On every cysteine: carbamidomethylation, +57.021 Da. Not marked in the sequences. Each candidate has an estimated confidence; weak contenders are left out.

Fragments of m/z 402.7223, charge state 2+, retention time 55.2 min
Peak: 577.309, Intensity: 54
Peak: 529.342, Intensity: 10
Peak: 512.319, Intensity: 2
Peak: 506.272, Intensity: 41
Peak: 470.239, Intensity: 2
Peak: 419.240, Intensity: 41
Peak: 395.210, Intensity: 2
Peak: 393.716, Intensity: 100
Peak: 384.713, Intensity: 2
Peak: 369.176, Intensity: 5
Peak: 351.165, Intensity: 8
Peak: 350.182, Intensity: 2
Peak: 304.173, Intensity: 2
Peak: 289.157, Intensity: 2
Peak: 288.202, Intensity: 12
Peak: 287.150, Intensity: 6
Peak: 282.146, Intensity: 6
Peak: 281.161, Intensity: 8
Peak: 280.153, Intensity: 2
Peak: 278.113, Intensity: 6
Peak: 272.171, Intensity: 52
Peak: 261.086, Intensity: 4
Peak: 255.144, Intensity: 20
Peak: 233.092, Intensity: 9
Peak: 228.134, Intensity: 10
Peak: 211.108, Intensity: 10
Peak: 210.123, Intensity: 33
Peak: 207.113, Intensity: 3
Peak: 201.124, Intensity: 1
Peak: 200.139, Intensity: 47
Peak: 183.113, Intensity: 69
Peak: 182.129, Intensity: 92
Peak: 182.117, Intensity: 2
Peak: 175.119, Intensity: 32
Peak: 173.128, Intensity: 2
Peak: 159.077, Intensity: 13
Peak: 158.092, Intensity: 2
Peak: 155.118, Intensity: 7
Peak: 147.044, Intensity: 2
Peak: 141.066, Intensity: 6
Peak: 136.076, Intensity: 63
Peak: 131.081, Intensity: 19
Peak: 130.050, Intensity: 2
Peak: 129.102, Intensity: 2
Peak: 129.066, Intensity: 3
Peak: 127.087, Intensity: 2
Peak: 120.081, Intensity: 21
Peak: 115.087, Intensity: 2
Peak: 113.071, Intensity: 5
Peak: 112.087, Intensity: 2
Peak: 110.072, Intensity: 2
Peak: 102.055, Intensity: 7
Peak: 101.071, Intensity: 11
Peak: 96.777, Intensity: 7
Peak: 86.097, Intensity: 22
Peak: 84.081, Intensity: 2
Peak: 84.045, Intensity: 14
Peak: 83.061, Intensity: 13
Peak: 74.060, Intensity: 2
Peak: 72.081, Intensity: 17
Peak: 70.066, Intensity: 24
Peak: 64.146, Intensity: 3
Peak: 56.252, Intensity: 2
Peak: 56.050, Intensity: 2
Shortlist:
#1 QVASFPR (confidence 0.99)
PTMs: none; Elemental formula: C36H57N11O10; Precursor error: +1.3 ppm; Share of listed intensity explained: 61%; Protein match: Tol-Pal system protein TolB (tolB, P0A857); Species: Escherichia coli; Precursor neutral mass: 803.430 Da
Peak annotations:
ion	m/z
p-H2O(2+)	393.716
y5	577.309
y2	272.171
a2	200.139
y4	506.272
y3	419.240
b2-H2O	210.123
y1	175.119
imm P	70.066
imm F	120.081
y2-NH3	255.144
int AS-CO	131.081
imm V	72.081
imm Q-NH3	84.045
int AS	159.077
a1	101.071
b2	228.134
b2-NH3	211.108
b3-H2O	281.161
b3-NH3	282.146
int AS-H2O	141.066
b4-NH3	369.176
imm R-NH3	112.087
y1-NH3	158.092
y5-H2O(2+)	280.153
y5(2+)	289.157

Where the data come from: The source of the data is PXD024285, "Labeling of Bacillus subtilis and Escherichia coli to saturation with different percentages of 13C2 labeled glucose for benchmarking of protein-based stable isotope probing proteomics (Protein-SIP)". Species listed for the study: Escherichia coli and Bacillus subtilis subsp. subtilis 6051-HGW. Conditions of this sample: strain: K12; material: cells; medium: M9 minimal medium with glucose; treatment: glucose-2-13C labeling; dose: 0% 13C2 glucose (natural abundance). The sample was digested using trypsin. Fragmentation: HCD; instrument: Q Exactive Plus.